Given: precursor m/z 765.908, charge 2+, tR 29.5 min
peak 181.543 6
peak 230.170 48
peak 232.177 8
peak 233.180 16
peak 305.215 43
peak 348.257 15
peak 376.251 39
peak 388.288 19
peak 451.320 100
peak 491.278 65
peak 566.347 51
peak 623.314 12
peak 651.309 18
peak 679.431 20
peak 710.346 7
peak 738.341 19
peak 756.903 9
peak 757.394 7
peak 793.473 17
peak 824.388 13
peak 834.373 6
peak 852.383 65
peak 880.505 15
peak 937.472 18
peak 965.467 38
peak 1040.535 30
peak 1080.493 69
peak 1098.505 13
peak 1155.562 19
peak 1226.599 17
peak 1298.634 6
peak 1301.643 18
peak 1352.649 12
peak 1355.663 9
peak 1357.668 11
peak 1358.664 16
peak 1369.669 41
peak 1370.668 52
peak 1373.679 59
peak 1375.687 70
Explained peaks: 451.320 [y(1) +K(tmtpro)], 566.347 [y(2) +D], 679.431 [y(3) +I], 793.473 [y(4) +N], 880.505 [y(5) +S], 1040.535 [y(6) +C(cam)], 1155.562 [y(7) +D], 376.251 [b(1) +(tmtpro)-A], 491.278 [b(2) +D], 651.309 [b(3) +C(cam)], 738.341 [b(4) +S], 852.383 [b(5) +N], 965.467 [b(6) +I], 1080.493 [b(7) +D], 834.373 [b(5)-H2O], 348.257 [a(1)], 623.314 [a(3)], 710.346 [a(4)], 824.388 [a(5)], 937.472 [a(6)], 756.903 [precursor-H2O²⁺], 757.394 [precursor-NH3²⁺], 305.215 [whole tag]
Possible identities:
  (tmtpro)-ADC(cam)SNIDK(tmtpro), secure
Modifications: a TMTpro tag on the N-terminus, carbamidomethylation on C3 and a TMTpro tag on K8
Elemental formula: C51[13C]14H109N13[15N]4O22S
Theoretical neutral mass: 1529.8005 Da
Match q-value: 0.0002
Protein: MOB-like protein phocein (Mob4, Q6PEB6)
Observed mass: 1529.801 Da
Residues whose order the peaks leave open: none

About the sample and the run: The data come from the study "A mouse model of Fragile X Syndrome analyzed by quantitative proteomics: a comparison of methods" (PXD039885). The analysed material came from Mus musculus. Conditions of this sample: material: cerebellum; tmt mix: wild type and Fmr1 knockout. The proteins had been digested by trypsin. The measurements used Orbitrap Eclipse as the mass spectrometer and HCD for fragmentation.